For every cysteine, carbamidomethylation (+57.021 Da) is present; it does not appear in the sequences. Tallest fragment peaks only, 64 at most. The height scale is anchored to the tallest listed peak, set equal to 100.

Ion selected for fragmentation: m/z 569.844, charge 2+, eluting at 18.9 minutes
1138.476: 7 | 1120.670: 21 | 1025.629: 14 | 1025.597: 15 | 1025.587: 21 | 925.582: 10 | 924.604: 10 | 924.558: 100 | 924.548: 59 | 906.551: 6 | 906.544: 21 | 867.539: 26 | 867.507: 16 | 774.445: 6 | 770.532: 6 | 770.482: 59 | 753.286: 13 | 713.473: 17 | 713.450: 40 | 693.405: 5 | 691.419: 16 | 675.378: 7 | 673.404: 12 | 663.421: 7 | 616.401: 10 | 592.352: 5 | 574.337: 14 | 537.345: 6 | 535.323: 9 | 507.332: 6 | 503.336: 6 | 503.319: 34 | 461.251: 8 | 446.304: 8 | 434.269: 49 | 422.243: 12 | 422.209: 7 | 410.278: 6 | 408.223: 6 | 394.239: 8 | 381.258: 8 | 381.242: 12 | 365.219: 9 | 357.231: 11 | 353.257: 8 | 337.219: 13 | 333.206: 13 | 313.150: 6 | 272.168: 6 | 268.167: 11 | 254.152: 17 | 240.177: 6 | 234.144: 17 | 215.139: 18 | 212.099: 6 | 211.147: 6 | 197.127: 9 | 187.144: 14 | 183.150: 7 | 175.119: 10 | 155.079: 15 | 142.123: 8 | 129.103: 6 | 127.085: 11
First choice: ITGPGPIGLVSK
Posterior probability: 0.99
Modifications: none
Theoretical neutral mass: 1137.6758 Da
Explained intensity: 57%
Observed mass: 1137.673 Da
Peptide ends: one end was not made by the enzyme
Stretches of unproven order: S11-K12
Peaks accounted for: 770.48 -> y_8, 924.55 -> y_10, 434.27 -> y_9^2, 713.45 -> y_7, 503.32 -> y_5, 867.54 -> y_9, 906.54 -> y_10-H2O, 215.14 -> b_2, 234.14 -> y_2, 254.15 -> b_3-H2O, 1025.60 -> y_11, 155.08 -> internal-GP, 187.14 -> a_2, 333.21 -> y_3, 422.24 -> internal-PGPIG, 127.09 -> internal-GP-CO, 268.17 -> internal-GPI, 357.23 -> y_7^2, 616.40 -> y_6, 197.13 -> b_2-H2O, 365.22 -> internal-PGPI, 535.32 -> internal-PGPIGL, 446.30 -> y_4, 675.38 -> b_8-H2O, 183.15 -> internal-PI-CO, 313.15 -> internal-TGPG, 129.10 -> y_1-H2O, 408.22 -> b_5-H2O, 212.10 -> internal-GPG, 211.15 -> internal-PI, 272.17 -> b_3, 693.41 -> b_8

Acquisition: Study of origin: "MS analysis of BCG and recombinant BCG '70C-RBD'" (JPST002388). Sample conditions: organism: Mycobacterium bovis BCG; medium: Sauton medium; extract: SDS-PAGE gel band, in-gel trypsin digest. Proteolysis was carried out with trypsin. Source instrument: TripleTOF 5600.